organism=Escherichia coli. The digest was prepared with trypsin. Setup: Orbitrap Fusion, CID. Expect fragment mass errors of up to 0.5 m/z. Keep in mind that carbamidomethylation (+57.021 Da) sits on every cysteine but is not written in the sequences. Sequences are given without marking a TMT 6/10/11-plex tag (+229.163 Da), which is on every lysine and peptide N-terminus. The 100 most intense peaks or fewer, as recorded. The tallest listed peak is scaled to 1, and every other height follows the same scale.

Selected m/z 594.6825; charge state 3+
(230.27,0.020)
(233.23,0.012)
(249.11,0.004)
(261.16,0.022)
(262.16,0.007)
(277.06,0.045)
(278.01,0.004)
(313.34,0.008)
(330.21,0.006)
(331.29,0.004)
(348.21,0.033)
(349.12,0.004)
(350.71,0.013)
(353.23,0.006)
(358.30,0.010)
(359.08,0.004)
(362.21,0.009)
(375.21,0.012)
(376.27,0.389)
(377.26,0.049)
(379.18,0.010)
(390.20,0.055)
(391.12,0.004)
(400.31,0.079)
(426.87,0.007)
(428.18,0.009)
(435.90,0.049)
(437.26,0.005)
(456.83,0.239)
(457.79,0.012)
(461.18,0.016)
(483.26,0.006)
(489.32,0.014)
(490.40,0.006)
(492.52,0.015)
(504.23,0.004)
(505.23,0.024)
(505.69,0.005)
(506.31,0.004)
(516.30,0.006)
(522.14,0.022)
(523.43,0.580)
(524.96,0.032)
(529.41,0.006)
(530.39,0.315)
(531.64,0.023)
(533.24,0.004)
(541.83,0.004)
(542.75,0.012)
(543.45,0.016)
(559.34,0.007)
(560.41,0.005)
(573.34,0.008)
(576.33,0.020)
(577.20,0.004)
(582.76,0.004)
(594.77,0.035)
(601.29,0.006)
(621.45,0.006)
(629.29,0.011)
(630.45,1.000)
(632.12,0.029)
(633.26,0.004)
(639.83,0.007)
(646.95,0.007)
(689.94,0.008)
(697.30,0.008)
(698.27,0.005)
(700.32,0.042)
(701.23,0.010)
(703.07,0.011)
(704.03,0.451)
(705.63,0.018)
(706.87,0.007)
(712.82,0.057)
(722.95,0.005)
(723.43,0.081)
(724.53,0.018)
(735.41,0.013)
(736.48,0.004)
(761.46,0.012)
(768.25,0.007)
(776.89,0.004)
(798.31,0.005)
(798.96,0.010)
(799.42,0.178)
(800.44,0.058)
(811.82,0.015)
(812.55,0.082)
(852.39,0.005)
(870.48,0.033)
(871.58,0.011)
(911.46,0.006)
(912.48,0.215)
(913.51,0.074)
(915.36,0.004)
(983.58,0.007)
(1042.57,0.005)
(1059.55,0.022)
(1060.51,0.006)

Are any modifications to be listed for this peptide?
No, none.

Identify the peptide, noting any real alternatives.
- ENQVVLFEAFK - 0.99

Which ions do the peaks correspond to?
b(9)^2 630.45, y(2) 523.43, b(10)^2 704.03, y(1) 376.27, b(7)^2 530.39, b(6)^2 456.83, b(6) 912.48, b(5) 799.42, y(4) 723.43, b(5)^2 400.31, b(6) isotope 913.51, b(5) isotope 800.44, y(1) isotope 377.26, y(5)^2 435.90, b(4) 700.32, y(5) 870.48, y(2)-18 505.23, b(7) 1059.55, y(3)-18 576.33, y(4) isotope 724.53, y(5) isotope 871.58, b(4) isotope 701.23, b(7) isotope 1060.51, y(3)-18 isotope 577.20

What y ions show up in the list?
y1, y2, y4 and y5.

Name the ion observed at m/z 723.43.
For m/z 723.43, the assignment is y(4): the last 4 residues (EAFK), charge 1+.

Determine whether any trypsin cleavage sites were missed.
No site was missed.